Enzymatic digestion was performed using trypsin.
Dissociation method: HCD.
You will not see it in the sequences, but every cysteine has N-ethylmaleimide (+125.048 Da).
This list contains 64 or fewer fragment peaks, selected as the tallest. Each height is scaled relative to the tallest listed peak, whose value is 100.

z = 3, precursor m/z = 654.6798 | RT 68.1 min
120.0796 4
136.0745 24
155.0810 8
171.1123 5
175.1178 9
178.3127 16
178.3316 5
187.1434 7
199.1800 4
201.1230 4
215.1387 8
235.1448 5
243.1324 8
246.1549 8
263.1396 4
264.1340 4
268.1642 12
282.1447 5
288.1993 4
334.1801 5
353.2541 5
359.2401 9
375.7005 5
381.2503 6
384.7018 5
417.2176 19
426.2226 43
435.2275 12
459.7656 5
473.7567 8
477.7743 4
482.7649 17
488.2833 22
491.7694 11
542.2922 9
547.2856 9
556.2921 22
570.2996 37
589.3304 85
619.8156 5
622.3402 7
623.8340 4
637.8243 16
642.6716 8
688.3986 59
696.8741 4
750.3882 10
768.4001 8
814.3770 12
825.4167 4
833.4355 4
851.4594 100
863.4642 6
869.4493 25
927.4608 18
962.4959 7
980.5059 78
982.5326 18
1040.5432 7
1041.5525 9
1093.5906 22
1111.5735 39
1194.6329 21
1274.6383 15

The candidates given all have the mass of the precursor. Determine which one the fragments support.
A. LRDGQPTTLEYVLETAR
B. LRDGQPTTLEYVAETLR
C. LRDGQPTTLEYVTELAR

It's C: LRDGQPTTLEYVTELAR. Number of matched b and y ions: 21 for A, 21 for B and 23 for C.

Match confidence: firm
Interpreted peaks: 175.12 [y1 +R], 246.15 [y2 +A], 359.24 [y3 +L], 488.28 [y4 +E], 589.33 [y5 +T], 688.40 [y6 +V], 851.46 [y7 +Y], 980.51 [y8 +E], 1093.59 [y9 +L], 1194.63 [y10 +T], 696.87 [y12^2+ +PT], 570.30 [b5], 334.18 [b6^2+ +P], 768.40 [b7 +T], 384.70 [b7^2+], 869.45 [b8 +T], 435.23 [b8^2+], 982.53 [b9 +L], 491.77 [b9^2+], 1111.57 [b10 +E], 556.29 [b10^2+], 1274.64 [b11 +Y], 637.82 [b11^2+], 962.50 [y8-H2O], 750.39 [b7-H2O], 375.70 [b7-H2O^2+], 426.22 [b8-H2O^2+], 482.76 [b9-H2O^2+], 547.29 [b10-H2O^2+], 187.14 [int TL-CO], 201.12 [int VT], 215.14 [int TL], 235.14 [int YV-CO], 243.13 [int LE], 263.14 [int YV], 136.07 [immonium Y]